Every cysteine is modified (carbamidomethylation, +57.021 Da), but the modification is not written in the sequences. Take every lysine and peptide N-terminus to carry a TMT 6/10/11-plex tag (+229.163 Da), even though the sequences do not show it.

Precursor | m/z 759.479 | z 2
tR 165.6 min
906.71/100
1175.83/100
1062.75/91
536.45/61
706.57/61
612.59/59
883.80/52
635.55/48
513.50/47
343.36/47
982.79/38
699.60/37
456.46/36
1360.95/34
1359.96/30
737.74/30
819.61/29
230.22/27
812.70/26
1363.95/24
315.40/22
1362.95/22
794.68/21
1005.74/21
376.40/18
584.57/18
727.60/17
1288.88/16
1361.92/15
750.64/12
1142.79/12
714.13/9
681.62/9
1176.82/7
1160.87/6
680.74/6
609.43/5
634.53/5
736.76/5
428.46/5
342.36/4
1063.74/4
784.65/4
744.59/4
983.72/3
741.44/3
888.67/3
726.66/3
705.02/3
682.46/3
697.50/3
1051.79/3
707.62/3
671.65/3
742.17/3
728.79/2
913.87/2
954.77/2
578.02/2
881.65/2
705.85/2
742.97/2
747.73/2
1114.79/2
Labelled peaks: 906.71 (y6); 1175.83 (y9); 1062.75 (y8); 536.45 (y2); 706.57 (y4); 612.59 (b4); 883.80 (b7); 635.55 (y3); 513.50 (b3); 343.36 (b1); 982.79 (b8); 699.60 (b5); 456.46 (b2); 819.61 (y5); 812.70 (b6); 315.40 (a1); 794.68 (b6-H2O); 1005.74 (y7); 376.40 (y1); 584.57 (a4); 750.64 (precursor-H2O²⁺); 1142.79 (b9); 681.62 (b5-H2O); 1176.82 (y9 iso1); 428.46 (a2); 1063.74 (y8 iso1); 784.65 (a6); 983.72 (b8 iso1); 888.67 (y6-H2O); 682.46 (b5-H2O iso1); 707.62 (y4 iso1); 671.65 (a5); 954.77 (a8); 1114.79 (a9)
Peptide: ILGVSLAVCK
Assignment confidence: almost certain, 99%
Elemental formula: C63[13C]8H126N14[15N]2O17S; Matched intensity: 78%; Bonds covered: 9 of 9; Termini: one end was not made by the enzyme; Residues the ladder does not order: none

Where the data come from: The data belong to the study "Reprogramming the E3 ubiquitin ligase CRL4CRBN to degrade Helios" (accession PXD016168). The sample was obtained from Homo sapiens. Conditions of this sample: run type: fraction series; strain: Jurkat; material: cells; health: T-cell acute lymphoblastic leukemia cell line; time: 4 hours; tmt channels: vehicle (DMSO) x3, ALV1 1 µM, ALV2 1 µM; fraction: 18. The protease here was trypsin. Spectra were recorded on Orbitrap Fusion Lumos using CID fragmentation. Low-resolution MS/MS; allow 0.5 m/z on fragment masses.